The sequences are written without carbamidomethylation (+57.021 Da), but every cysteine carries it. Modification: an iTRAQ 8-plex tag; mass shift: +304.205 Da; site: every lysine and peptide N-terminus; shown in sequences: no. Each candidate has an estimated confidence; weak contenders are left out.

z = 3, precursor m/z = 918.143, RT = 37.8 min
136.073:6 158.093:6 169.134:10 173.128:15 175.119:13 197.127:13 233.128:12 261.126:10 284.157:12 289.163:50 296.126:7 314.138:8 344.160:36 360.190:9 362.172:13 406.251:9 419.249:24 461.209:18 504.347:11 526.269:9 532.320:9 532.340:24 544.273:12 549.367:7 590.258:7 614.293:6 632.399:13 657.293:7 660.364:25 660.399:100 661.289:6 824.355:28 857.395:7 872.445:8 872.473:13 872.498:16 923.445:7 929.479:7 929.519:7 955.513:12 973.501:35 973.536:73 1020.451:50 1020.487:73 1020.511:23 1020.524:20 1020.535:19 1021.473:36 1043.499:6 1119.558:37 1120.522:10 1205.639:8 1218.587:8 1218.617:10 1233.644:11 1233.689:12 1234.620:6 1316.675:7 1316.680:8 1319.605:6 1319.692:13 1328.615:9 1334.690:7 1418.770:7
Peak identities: 175.119 y1; 289.163 y3; 461.209 y5; 590.258 y6; 661.289 y7; 824.355 y8; 1020.487 y10; 1119.558 y11; 1218.617 y12; 419.249 b1; 532.340 b2; 660.399 b3; 872.473 b5; 973.536 b6; 1233.644 b8; 1334.690 b9; 158.093 y1-NH3; 955.513 b6-H2O; 1316.680 b9-H2O; 504.347 a2; 632.399 a3; 169.134 internal-VP-CO; 197.127 internal-VP; 233.128 internal-PY-CO; 261.126 internal-PY; 296.126 internal-PDT-H2O; 314.138 internal-PDT; 344.160 internal-TPY-H2O; 360.190 internal-PVY; 362.172 internal-TPY; 136.073 imm(Y)
Peptide matches: {"NLQPDTPYTVTVVPVYAEGDGGR": 0.99}
Calculated monoisotopic mass: 2751.4022 Da
Backbone bonds with an ion: 16 of 22
Source protein: Collagen type XII alpha 1 chain (COL12A1, A0ABI7XGY5)
Residues: 1901-1923
Observed mass: 2751.407 Da
Residues the ladder does not order: P4-D5, P7-Y8, V10-T11, P14-V15, G19-D20

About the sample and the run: The sample was taken from Felis catus. Sample conditions: time: 7 days post-infection. The peptides result from digestion with trypsin. The data come from TripleTOF 5600.